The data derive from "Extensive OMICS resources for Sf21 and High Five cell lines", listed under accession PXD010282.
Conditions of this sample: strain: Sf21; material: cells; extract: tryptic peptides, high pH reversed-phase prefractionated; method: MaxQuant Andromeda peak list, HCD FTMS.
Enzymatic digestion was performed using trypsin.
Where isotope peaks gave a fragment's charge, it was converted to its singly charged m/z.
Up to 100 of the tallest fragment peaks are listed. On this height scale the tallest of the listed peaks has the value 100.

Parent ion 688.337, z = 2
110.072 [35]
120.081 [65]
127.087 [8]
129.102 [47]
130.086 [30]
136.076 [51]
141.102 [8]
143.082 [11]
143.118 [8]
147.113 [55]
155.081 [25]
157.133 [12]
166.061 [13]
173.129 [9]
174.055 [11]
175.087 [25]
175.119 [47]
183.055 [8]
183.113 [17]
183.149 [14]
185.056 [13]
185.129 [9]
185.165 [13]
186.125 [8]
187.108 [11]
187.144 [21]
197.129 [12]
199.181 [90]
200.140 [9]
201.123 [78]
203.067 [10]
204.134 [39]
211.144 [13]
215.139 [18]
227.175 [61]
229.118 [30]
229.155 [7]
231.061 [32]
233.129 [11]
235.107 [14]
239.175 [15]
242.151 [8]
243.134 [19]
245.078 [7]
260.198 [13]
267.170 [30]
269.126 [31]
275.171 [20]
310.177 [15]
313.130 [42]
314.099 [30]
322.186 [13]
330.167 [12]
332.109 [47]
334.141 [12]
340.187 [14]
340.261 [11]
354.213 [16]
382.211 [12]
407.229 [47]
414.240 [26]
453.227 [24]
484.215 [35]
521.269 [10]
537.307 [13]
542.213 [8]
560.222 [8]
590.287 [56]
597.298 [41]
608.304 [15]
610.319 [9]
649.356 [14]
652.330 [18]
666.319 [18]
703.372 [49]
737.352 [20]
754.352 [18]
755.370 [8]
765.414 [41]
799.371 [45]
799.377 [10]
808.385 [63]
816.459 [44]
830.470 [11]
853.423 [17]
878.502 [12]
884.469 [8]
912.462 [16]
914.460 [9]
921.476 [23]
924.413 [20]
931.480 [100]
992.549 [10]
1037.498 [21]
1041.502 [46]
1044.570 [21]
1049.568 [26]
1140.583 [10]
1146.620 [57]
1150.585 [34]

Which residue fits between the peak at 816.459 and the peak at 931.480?
The spacing comes out at 115.021. That corresponds to aspartate (D), residue mass 115.027.

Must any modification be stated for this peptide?
Affirmative: deamidation on N2.

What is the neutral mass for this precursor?
Evaluating 2 × (m/z − 1.00728) gives 1374.659 Da.

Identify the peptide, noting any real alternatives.
#1 DN(deam)TIDLLHMFR: 0.98

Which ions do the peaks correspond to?
175.12 (y1 +R), 322.19 (y2 +F), 453.23 (y3 +M), 590.29 (y4 +H), 703.37 (y5 +L), 816.46 (y6 +L), 931.48 (y7 +D), 1044.57 (y8 +I), 231.06 (b2 +DN(deam)), 332.11 (b3 +T), 560.22 (b5 +ID), 914.46 (y7-17), 314.10 (b3-18), 542.21 (b5-18), 203.07 (a2), 330.17 (N(deam)TI internal), 110.07 (imm. H), 120.08 (imm. F)

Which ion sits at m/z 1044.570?
The m/z 1044.570 peak is y8, meaning the last 8 residues (IDLLHMFR), charge 1+.

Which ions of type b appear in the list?
b2, b3 and b5.

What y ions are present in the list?
y1, y2, y3, y4, y5, y6, y7 and y8.